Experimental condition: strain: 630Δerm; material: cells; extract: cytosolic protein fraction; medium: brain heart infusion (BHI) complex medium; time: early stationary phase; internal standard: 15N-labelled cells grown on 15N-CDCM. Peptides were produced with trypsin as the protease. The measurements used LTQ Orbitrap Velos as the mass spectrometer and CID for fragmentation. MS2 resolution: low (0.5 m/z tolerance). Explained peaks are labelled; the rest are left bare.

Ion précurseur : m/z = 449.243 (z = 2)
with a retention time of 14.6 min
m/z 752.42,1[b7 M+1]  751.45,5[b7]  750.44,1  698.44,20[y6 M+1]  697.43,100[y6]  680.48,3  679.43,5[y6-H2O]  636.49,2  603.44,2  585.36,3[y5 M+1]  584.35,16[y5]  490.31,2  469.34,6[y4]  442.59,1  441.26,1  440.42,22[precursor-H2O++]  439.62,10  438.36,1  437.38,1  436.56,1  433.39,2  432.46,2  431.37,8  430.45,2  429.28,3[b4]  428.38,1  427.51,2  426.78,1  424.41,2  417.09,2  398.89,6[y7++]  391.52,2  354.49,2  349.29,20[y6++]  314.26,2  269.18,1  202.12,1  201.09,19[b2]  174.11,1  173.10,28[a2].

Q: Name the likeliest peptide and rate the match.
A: TVIDNAHK
Probability correct: 99%

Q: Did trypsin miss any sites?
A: No.

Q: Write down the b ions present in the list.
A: b2, b4 and b7.

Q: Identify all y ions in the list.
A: y4, y5, y6 and y7.